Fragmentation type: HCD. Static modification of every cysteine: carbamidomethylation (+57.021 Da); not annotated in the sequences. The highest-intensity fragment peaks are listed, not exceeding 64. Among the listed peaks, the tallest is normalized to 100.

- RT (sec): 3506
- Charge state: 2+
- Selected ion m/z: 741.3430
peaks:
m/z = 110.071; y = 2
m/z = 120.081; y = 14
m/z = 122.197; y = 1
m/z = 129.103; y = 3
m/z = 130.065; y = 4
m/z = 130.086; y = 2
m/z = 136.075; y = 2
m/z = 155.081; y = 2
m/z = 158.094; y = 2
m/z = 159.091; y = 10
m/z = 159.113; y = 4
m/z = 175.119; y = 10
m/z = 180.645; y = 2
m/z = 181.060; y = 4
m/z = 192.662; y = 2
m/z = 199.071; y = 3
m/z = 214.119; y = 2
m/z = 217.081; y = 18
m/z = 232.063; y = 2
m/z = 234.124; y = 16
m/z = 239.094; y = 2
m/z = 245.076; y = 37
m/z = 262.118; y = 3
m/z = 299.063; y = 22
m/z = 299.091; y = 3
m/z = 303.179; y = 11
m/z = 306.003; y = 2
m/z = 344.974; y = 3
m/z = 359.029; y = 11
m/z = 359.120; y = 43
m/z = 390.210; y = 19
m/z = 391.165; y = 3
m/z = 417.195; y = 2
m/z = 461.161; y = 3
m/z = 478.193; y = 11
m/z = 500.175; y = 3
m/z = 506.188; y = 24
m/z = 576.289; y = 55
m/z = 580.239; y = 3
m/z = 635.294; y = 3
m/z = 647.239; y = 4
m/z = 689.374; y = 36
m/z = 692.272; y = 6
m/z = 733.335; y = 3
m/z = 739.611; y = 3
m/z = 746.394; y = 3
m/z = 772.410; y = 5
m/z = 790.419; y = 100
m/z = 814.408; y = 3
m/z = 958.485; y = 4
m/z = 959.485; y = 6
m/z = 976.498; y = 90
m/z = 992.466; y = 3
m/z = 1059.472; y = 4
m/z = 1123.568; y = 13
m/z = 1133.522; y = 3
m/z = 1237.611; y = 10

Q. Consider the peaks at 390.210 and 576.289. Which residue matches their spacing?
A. The interval measures 186.079 and matches tryptophan (W), residue mass 186.079.

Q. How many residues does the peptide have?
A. 12 residues long.

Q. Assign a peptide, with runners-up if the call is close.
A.
#1 DENFWTIWSGAR 0.99

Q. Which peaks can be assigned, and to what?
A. 175.12 is y1; 303.18 is y3; 390.21 is y4; 576.29 is y5; 689.37 is y6; 790.42 is y7; 976.50 is y8; 1123.57 is y9; 1237.61 is y10; 245.08 is b2; 359.12 is b3; 506.19 is b4; 692.27 is b5; 158.09 is y1-17; 772.41 is y7-18; 958.49 is y8-18; 217.08 is a2; 478.19 is a4; 234.12 is internal NF-28; 262.12 is internal NF; 120.08 is immonium F; 159.09 is immonium W

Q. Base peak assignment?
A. mz=790.419; ion=y7; description=the last 7 residues (TIWSGAR), charge 1+